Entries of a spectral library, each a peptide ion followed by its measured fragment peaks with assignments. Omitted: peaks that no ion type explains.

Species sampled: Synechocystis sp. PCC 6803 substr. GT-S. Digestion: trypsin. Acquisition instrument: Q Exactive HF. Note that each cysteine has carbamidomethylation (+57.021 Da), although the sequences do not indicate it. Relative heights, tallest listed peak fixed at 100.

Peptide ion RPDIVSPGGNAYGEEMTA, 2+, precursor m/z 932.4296
136.08	8	immonium Y
187.07	17	internal GE
191.10	39	y2
233.10	26	internal MT
254.16	6	b2
259.09	7	internal EE
304.13	8	y3-H2O
316.11	23	internal GEE
322.14	18	y3
350.14	6	internal YGE
369.19	8	b3
447.16	5	internal GEEM
479.18	8	internal YGEE
482.27	10	b4
497.26	5	b10++
532.78	29	b11++
581.34	67	b5
614.31	10	b12++
642.82	9	b13++
650.36	7	b6-H2O
668.37	100	b6
707.34	20	b14++
762.85	6	b15-H2O++
763.35	7	b15-NH3++
763.86	7	b15-NH3++ isotope
771.87	31	b15++
822.45	7	b8
887.90	8	b17++
888.41	17	b17++ isotope
923.43	16	precursor-H2O++
993.51	19	b10
1036.55	9	a11
1064.55	56	b11
1196.49	24	y12
1199.61	6	a12
1227.61	66	b12
1283.52	9	y13
1284.63	18	b13
1413.69	39	b14
1542.73	35	b15
1673.78	14	b16
Match confidence: 0.99